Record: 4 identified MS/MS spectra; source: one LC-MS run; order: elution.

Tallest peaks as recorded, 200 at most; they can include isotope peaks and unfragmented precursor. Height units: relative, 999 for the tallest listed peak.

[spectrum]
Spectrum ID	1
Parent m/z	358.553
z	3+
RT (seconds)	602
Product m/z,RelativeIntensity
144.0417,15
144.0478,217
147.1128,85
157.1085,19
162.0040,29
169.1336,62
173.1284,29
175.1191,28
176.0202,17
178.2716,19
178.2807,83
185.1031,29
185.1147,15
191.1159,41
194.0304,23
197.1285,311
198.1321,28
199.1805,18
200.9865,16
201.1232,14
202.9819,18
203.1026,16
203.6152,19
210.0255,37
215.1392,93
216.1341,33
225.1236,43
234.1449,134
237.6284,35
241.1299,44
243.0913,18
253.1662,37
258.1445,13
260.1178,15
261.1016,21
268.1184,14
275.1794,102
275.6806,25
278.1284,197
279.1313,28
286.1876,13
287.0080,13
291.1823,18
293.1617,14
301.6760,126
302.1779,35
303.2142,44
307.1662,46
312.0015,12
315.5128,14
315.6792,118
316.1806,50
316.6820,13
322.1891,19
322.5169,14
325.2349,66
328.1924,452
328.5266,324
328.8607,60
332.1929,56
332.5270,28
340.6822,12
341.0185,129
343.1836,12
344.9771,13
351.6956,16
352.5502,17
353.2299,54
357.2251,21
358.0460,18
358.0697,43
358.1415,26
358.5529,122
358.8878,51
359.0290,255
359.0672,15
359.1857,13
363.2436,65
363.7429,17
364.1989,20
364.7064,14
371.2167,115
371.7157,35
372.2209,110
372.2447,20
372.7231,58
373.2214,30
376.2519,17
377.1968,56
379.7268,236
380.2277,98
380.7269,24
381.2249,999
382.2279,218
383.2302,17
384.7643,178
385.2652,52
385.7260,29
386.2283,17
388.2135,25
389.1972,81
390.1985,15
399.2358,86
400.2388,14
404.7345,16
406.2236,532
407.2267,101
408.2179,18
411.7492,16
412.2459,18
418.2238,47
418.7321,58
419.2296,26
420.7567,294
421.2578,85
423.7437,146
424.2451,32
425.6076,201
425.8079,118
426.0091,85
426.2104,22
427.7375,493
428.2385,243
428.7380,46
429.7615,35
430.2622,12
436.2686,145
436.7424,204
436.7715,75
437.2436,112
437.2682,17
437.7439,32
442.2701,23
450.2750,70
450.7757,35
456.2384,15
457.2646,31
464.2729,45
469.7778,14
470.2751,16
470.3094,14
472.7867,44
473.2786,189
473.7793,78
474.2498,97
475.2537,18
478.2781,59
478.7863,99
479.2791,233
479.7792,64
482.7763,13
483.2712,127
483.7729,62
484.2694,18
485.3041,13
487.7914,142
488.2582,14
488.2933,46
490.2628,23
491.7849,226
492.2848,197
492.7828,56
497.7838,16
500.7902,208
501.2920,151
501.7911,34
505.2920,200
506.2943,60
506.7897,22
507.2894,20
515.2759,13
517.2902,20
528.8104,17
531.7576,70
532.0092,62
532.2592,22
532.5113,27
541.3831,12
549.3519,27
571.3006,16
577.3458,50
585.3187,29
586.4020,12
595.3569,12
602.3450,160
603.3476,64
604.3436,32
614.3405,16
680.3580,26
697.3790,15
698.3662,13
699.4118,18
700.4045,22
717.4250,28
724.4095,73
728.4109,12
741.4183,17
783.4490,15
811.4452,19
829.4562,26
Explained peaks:
147.1128	y1
173.1284	a2
201.1232	b2
216.1341	y2-H2O
234.1449	y2
352.5502	prec-H2O³⁺
358.5529	prec³⁺
358.8878	prec³⁺ M+1
363.2436	b6²⁺
363.7429	b6²⁺ M+1
411.7492	b7-H2O²⁺
412.2459	b7-NH3²⁺
420.7567	b7²⁺
421.2578	b7²⁺ M+1
464.2729	b8²⁺
470.3094	b4
478.7863	y8-H2O²⁺
479.2791	y8-NH3²⁺
479.7792	y8-NH3²⁺ M+1
487.7914	y8²⁺
488.2933	y8²⁺ M+1
604.3436	y5
699.4118	y6-H2O
700.4045	y6-NH3
717.4250	y6
Best candidate: VTRLVRDSK
Assignment confidence: very likely, 90%
Modifications: none
Theoretical neutral mass: 1072.6353 Da
Matched intensity: 12%
Bonds covered: 7 of 8
Measured neutral mass: 1072.637 Da

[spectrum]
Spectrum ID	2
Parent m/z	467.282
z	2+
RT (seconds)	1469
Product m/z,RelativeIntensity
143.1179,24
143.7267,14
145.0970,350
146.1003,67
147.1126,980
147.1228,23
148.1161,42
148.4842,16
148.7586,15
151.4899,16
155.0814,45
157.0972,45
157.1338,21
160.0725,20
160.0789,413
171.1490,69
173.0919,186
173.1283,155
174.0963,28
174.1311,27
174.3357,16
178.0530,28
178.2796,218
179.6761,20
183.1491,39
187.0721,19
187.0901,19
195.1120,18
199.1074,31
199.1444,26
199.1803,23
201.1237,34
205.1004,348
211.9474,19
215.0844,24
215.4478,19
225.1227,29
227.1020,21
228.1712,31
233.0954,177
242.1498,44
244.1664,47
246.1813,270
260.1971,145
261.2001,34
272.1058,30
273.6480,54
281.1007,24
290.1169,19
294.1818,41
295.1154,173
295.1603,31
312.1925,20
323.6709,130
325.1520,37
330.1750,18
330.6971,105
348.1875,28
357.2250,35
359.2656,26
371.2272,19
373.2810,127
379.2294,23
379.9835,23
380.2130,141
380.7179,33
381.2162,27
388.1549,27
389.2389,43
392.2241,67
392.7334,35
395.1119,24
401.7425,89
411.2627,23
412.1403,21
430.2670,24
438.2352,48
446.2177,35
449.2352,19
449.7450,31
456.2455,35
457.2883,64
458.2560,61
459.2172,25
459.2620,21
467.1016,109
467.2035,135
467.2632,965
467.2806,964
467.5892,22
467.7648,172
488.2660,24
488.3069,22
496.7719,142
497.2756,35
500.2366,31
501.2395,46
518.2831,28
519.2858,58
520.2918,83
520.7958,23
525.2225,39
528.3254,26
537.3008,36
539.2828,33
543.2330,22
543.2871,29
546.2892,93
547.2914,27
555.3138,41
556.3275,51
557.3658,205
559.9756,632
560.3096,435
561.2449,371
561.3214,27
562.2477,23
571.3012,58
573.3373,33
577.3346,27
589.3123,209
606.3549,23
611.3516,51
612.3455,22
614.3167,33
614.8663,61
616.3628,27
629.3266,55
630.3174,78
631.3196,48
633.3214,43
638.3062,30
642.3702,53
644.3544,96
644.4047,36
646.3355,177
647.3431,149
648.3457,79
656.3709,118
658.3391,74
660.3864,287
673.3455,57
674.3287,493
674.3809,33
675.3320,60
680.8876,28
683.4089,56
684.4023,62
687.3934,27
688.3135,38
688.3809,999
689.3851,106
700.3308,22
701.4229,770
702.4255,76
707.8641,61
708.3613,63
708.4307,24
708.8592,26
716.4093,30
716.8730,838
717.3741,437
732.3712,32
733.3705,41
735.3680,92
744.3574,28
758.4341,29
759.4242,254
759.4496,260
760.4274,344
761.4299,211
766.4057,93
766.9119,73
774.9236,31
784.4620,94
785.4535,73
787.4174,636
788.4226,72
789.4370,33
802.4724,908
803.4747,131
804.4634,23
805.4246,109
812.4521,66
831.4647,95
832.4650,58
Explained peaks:
147.1126	y1
148.1161	y1 M+1
173.1283	a2
174.1311	a2 M+1
201.1237	b2
228.1712	y2-H2O
246.1813	y2
295.1603	b5²⁺
357.2250	b3
467.2806	prec²⁺
488.2660	b4
560.3096	y5-NH3
561.3214	a5
571.3012	b5-H2O
577.3346	y5
589.3123	b5
660.3864	a6
688.3809	b6
689.3851	b6 M+1
716.4093	y6-NH3
Best candidate: SLRMTVVK
Assignment confidence: very likely, 90%
Modifications: none
Theoretical neutral mass: 932.5477 Da
Matched intensity: 23%
Bonds covered: 6 of 7
Measured neutral mass: 932.549 Da
Probably co-isolated: MTGSPTLVK, charge 2, m/z 467.26; its peaks: b2 233.0954, b3 290.1169, y3 359.2656, y5 557.3658, y7 701.4229, y8 802.4724

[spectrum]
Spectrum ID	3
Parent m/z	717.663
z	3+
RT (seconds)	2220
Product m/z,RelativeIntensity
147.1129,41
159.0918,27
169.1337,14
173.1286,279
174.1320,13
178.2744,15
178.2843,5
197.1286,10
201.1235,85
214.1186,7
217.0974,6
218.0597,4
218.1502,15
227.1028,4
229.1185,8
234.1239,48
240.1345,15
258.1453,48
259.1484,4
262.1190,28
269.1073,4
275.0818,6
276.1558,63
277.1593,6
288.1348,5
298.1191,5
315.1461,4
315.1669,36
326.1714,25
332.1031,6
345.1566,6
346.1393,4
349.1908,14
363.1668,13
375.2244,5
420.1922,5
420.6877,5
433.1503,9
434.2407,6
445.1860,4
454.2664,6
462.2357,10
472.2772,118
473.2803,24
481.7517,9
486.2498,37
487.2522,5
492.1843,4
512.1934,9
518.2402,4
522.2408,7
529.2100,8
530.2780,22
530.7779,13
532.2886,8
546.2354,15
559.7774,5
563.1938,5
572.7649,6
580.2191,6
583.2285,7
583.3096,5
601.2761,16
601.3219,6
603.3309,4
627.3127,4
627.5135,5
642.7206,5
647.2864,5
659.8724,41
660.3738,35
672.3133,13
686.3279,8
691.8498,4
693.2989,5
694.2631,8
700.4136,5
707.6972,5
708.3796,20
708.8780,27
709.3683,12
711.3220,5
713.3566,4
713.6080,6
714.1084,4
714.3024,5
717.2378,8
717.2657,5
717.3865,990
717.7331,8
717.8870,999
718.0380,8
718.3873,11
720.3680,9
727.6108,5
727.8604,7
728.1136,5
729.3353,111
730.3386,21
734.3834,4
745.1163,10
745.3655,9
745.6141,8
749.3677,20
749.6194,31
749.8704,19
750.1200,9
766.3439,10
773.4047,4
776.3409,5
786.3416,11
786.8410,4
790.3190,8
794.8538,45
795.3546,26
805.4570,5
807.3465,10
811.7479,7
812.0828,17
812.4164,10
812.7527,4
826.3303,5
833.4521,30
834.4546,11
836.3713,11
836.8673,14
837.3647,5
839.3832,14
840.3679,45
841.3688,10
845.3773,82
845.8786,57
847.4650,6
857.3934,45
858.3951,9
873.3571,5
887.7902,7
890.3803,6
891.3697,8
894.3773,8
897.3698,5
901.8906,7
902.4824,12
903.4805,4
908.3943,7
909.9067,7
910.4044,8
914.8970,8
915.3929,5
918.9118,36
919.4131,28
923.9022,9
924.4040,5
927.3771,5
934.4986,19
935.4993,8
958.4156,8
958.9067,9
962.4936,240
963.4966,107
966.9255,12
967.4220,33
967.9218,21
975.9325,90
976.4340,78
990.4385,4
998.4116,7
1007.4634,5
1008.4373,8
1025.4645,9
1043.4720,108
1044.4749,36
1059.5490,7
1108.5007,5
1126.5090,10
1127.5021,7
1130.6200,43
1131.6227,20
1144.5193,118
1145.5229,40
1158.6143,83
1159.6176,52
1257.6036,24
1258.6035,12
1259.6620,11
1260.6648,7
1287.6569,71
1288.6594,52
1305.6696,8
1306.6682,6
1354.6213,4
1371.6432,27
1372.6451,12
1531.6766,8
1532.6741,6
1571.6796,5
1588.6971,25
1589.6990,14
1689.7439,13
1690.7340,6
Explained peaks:
147.1129	y1
159.0918	immonium W
173.1286	a2
174.1320	a2 M+1
201.1235	b2
214.1186	internal-VN
218.0597	internal-GC[Carbamidomethyl]
218.1502	y2
234.1239	internal-NF-CO
262.1190	internal-NF
269.1073	internal-HM
275.0818	internal-C[Carbamidomethyl]N
288.1348	internal-TW
315.1461	internal-WQ
315.1669	b3
332.1031	internal-GC[Carbamidomethyl]N
345.1566	internal-NFT-H2O
349.1908	y3
363.1668	internal-NFT
420.1922	y8-H2O²⁺
420.6877	y8-NH3²⁺
433.1503	internal-TGC[Carbamidomethyl]N
434.2407	a4
445.1860	internal-GC[Carbamidomethyl]NL
462.2357	b4
486.2498	y4
487.2522	y4 M+1
522.2408	y9²⁺
572.7649	y10²⁺
601.2761	y5
672.3133	y6
686.3279	y12²⁺
711.3220	y7-H2O
729.3353	y7
730.3386	y7 M+1
766.3439	y13²⁺
786.3416	y14-NH3²⁺
786.8410	y14-NH3²⁺ M+1
794.8538	y14²⁺
795.3546	y14²⁺ M+1
836.3713	y15-H2O²⁺
836.8673	y15-NH3²⁺
837.3647	y15-NH3²⁺ M+1
839.3832	y8-H2O
840.3679	y8-NH3
841.3688	y8-NH3 M+1
845.3773	y15²⁺
845.8786	y15²⁺ M+1
857.3934	y8
858.3951	y8 M+1
894.3773	b8
909.9067	y16-H2O²⁺
910.4044	y16-H2O²⁺ M+1
918.9118	y16²⁺
919.4131	y16²⁺ M+1
958.4156	b17-H2O²⁺
966.9255	y17-H2O²⁺
967.4220	b17²⁺
967.9218	b17²⁺ M+1
975.9325	y17²⁺
976.4340	y17²⁺ M+1
990.4385	b9-NH3
1007.4634	b9
1025.4645	y18²⁺
1043.4720	y9
1044.4749	y9 M+1
1108.5007	b10
1126.5090	y10-H2O
1144.5193	y10
1145.5229	y10 M+1
1257.6036	y11
1258.6035	y11 M+1
1354.6213	y12-NH3
1371.6432	y12
1372.6451	y12 M+1
1531.6766	y13
1532.6741	y13 M+1
1571.6796	y14-NH3
1588.6971	y14
1589.6990	y14 M+1
1689.7439	y15
1690.7340	y15 M+1
Best candidate: TVNFTGC[Carbamidomethyl]NLTWQGADHMAK
Assignment confidence: near certain, 99%
Modifications: carbamidomethylation on C7
Theoretical neutral mass: 2149.9673 Da
Matched intensity: 35%
Bonds covered: 18 of 18
Protein match: Centrosomal protein of 78 kDa (CEP78, Q5JTW2)
Position in protein: 180-198
Measured neutral mass: 2149.967 Da

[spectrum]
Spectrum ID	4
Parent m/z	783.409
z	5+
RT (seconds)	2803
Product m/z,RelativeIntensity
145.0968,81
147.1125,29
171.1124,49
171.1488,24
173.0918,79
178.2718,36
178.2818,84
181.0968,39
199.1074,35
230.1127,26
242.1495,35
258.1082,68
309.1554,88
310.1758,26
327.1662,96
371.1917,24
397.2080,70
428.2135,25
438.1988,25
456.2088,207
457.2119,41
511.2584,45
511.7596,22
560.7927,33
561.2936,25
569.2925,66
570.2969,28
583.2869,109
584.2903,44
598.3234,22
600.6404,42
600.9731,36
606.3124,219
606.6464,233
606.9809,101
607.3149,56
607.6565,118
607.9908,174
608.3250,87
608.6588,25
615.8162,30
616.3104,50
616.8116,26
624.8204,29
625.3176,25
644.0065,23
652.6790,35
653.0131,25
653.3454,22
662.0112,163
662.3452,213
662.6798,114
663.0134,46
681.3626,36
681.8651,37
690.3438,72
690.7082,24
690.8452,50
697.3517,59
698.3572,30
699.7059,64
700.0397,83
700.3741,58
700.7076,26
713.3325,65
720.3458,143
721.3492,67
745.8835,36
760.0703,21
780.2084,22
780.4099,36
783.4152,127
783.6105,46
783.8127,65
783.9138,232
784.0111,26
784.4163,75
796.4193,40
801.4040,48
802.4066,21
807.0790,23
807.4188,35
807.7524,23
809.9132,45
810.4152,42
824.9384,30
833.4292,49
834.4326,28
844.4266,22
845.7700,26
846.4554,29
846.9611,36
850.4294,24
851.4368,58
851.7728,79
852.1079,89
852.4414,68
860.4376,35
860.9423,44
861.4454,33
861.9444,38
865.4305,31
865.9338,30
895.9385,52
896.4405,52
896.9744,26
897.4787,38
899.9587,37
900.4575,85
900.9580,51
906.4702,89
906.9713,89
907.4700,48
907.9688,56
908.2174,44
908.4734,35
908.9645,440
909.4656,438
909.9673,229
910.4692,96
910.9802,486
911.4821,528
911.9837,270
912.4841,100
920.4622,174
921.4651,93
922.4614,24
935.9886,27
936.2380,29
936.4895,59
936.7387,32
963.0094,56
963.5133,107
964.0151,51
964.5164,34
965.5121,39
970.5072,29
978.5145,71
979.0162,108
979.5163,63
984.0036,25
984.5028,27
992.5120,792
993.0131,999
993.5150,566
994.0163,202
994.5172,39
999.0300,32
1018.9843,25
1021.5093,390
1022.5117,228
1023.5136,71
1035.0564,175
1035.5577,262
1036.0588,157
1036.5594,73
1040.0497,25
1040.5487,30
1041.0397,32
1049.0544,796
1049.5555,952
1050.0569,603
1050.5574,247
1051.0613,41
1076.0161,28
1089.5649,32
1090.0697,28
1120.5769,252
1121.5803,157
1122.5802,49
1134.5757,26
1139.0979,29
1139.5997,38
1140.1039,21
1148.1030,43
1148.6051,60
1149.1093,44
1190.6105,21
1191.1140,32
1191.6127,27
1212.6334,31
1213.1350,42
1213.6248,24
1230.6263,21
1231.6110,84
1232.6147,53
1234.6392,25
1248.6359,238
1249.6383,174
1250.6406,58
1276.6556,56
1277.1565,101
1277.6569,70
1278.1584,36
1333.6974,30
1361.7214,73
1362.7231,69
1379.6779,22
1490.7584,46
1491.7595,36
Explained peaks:
145.0968	a2
147.1125	y1
173.0918	b2
199.1074	y3²⁺
230.1127	internal-TQ
242.1495	internal-LQ
258.1082	internal-QE
309.1554	internal-PTQ-H2O
310.1758	y2
327.1662	internal-PTQ
371.1917	internal-QEI
397.2080	y3
456.2088	internal-PTQE
457.2119	internal-PTQE M+1
511.2584	y8²⁺
511.7596	y8²⁺ M+1
560.7927	y9²⁺
561.2936	y9²⁺ M+1
569.2925	internal-PTQEI
570.2969	internal-PTQEI M+1
583.2869	y4
584.2903	y4 M+1
606.3124	y15³⁺
606.6464	y15³⁺ M+1
606.9809	y15³⁺ M+2
607.3149	y15³⁺ M+3
615.8162	y10-H2O²⁺
616.3104	y10-NH3²⁺
616.8116	y10-NH3²⁺ M+1
624.8204	y10²⁺
625.3176	y10²⁺ M+1
644.0065	y16³⁺
662.0112	b16³⁺
662.3452	b16³⁺ M+1
662.6798	b16³⁺ M+2
663.0134	b16³⁺ M+3
681.3626	y11²⁺
681.8651	y11²⁺ M+1
697.3517	internal-PTQEIQ
698.3572	internal-PTQEIQ M+1
699.7059	b17³⁺
700.0397	b17³⁺ M+1
700.3741	b17³⁺ M+2
700.7076	b17³⁺ M+3
720.3458	y5
721.3492	y5 M+1
745.8835	y12²⁺
801.4040	y13-NH3²⁺
809.9132	y13²⁺
810.4152	y13²⁺ M+1
833.4292	y6
834.4326	y6 M+1
846.4554	b14²⁺
846.9611	b14²⁺ M+1
851.4368	b21³⁺
851.7728	b21³⁺ M+1
852.1079	b21³⁺ M+2
852.4414	b21³⁺ M+3
860.4376	y14²⁺
860.9423	y14²⁺ M+1
861.4454	y14²⁺ M+2
861.9444	y14²⁺ M+3
899.9587	y15-H2O²⁺
900.4575	y15-NH3²⁺
900.9580	y15-NH3²⁺ M+1
908.9645	y15²⁺
909.4656	y15²⁺ M+1
909.9673	y15²⁺ M+2
910.4692	y15²⁺ M+3
910.9802	b15²⁺
911.4821	b15²⁺ M+1
911.9837	b15²⁺ M+2
912.4841	b15²⁺ M+3
920.4622	y7
921.4651	y7 M+1
922.4614	y7 M+2
965.5121	y16²⁺
984.0036	b16-NH3²⁺
984.5028	b16-NH3²⁺ M+1
992.5120	b16²⁺
993.0131	b16²⁺ M+1
993.5150	b16²⁺ M+2
994.0163	b16²⁺ M+3
1021.5093	y8
1022.5117	y8 M+1
1023.5136	y8 M+2
1040.0497	b17-H2O²⁺
1040.5487	b17-H2O²⁺ M+1
1049.0544	b17²⁺
1049.5555	b17²⁺ M+1
1050.0569	b17²⁺ M+2
1050.5574	b17²⁺ M+3
1120.5769	y9
1121.5803	y9 M+1
1122.5802	y9 M+2
1139.0979	b19-H2O²⁺
1139.5997	b19-H2O²⁺ M+1
1140.1039	b19-H2O²⁺ M+2
1148.1030	b19²⁺
1148.6051	b19²⁺ M+1
1149.1093	b19²⁺ M+2
1230.6263	y10-H2O
1231.6110	y10-NH3
1232.6147	y10-NH3 M+1
1248.6359	y10
1249.6383	y10 M+1
1250.6406	y10 M+2
1276.6556	b21²⁺
1277.1565	b21²⁺ M+1
1277.6569	b21²⁺ M+2
1278.1584	b21²⁺ M+3
1361.7214	y11
1362.7231	y11 M+1
1490.7584	y12
1491.7595	y12 M+1
Best candidate: TALWHRLQGRPFVEEYIPTQEIQVTSIHWSYK
Assignment confidence: near certain, 99%
Modifications: none
Theoretical neutral mass: 3912.0111 Da
Matched intensity: 77%
Bonds covered: 19 of 31
Protein match: Rab-like protein 6 (RABL6, Q3YEC7)
Position in protein: 57-88
Measured neutral mass: 3912.009 Da

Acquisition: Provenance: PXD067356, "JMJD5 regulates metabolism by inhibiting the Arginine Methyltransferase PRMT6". Species in the dataset: Homo sapiens and Mus musculus. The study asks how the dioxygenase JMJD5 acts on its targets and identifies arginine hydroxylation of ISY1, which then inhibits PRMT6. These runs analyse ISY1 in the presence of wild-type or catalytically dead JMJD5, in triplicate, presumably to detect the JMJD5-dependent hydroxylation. PAC digest on HILIC beads (KingFisher) with trypsin; nanoLC on 25 cm Aurora C18 column, 70 min gradient; Orbitrap Fusion Lumos, DIA mode (45 windows). Experimental condition: genotype: JMJD5 wild type. The protease used was trypsin. Instrument: Orbitrap Fusion Lumos; fragmentation: HCD.